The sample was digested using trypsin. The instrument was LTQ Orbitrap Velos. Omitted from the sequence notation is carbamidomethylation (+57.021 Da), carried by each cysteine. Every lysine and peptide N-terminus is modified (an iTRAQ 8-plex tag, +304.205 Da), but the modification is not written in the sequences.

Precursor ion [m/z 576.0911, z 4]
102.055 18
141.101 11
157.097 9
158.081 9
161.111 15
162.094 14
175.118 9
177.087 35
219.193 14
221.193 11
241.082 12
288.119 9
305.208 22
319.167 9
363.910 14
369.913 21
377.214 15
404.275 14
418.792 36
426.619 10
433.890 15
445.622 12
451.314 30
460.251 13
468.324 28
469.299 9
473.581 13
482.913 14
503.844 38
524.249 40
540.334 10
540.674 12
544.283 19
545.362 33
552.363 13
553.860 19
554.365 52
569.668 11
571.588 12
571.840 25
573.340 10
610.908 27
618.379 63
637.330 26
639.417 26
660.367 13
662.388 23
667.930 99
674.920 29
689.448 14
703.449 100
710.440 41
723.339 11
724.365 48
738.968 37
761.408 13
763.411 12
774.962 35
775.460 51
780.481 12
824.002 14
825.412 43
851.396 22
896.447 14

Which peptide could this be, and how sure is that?
VKVATLGGAATSIM[Oxidation]TTR
Estimated probability: 99%
Other candidates: n/a

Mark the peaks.
y1 = 175.118 | y5++ = 319.167 | y3 = 377.214 | b1 = 404.275 | b2++ = 418.792 | y4-CH4SO = 460.251 | b3++ = 468.324 | b4++ = 503.844 | y4 = 524.249 | b5-H2O++ = 545.362 | b5++ = 554.365 | prec-H2O++++ = 571.588 | prec-NH3++++ = 571.840 | b6++ = 610.908 | y5 = 637.330 | b7++ = 639.417 | y6-CH4SO = 660.367 | b8++ = 667.930 | b9++ = 703.449 | y6 = 724.365 | b10++ = 738.968 | y7-CH4SO = 761.408 | b11-H2O++ = 780.481 | b12-H2O++ = 824.002 | y7 = 825.412 | y8 = 896.447

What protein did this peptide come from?
Plastid lipid-associated protein/fibrillin conserved domain-containing protein (PTTT1_LOCUS7408, A0A8J9RZW3), residues 189 to 205.

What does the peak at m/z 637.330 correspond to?
Ion: y5. m/z: 637.330. Corresponds to the last 5 residues (IMTTR), charge 1+.

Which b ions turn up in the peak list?
b1, b2, b3, b4, b5, b6, b7, b8, b9 and b10.

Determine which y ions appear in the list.
y1, y3, y4, y5, y6, y7 and y8.